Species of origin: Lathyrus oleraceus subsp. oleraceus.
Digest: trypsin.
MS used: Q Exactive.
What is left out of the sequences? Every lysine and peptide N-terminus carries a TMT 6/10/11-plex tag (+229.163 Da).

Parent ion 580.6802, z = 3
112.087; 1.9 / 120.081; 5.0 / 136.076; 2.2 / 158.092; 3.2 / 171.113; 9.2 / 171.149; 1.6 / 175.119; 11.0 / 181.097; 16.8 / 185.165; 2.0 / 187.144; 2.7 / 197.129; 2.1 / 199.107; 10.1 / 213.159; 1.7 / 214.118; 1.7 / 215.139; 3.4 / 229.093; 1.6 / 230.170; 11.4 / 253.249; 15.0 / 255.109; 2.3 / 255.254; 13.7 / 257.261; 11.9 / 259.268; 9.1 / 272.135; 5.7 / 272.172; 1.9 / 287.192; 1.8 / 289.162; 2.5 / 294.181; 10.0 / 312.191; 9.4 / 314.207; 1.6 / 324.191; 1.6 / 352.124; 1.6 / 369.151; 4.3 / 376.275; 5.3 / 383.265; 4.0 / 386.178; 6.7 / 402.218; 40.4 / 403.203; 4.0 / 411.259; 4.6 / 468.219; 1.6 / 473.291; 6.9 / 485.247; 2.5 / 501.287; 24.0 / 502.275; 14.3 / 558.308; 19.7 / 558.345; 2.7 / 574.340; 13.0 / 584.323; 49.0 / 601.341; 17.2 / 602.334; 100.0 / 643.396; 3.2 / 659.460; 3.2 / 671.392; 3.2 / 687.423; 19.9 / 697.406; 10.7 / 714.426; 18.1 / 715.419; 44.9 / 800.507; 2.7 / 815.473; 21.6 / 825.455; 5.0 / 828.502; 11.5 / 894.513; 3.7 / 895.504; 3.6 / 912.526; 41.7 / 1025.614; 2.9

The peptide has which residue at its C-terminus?
Arginine, symbol R.

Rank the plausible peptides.
1) GDVTILPTLVVNNR | 99%

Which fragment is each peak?
- imm. R-NH3, 112.087
- y1-NH3, 158.092
- int PT-CO, 171.113
- y1, 175.119
- int PT-H2O, 181.097
- int LV-CO, 185.165
- int TI-CO, 187.144
- int TI-H2O, 197.129
- int PT, 199.107
- int LV, 213.159
- int VN, 214.118
- int TI, 215.139
- int NN, 229.093
- whole tag, 230.170
- y2-NH3, 272.135
- b1, 287.192
- y2, 289.162
- int LPT-H2O, 294.181
- int LPT, 312.191
- int VTI, 314.207
- y3-NH3, 386.178
- b2, 402.218
- y3, 403.203
- int PTLV, 411.259
- a3, 473.291
- y4-NH3, 485.247
- b3, 501.287
- y4, 502.275
- a4, 574.340
- b4-H2O, 584.323
- y5, 601.341
- b4, 602.334
- a5, 687.423
- b5-H2O, 697.406
- y6, 714.426
- b5, 715.419
- a6, 800.507
- y7, 815.473
- b6, 828.502
- y8-H2O, 894.513
- y8-NH3, 895.504
- y8, 912.526
- y9, 1025.614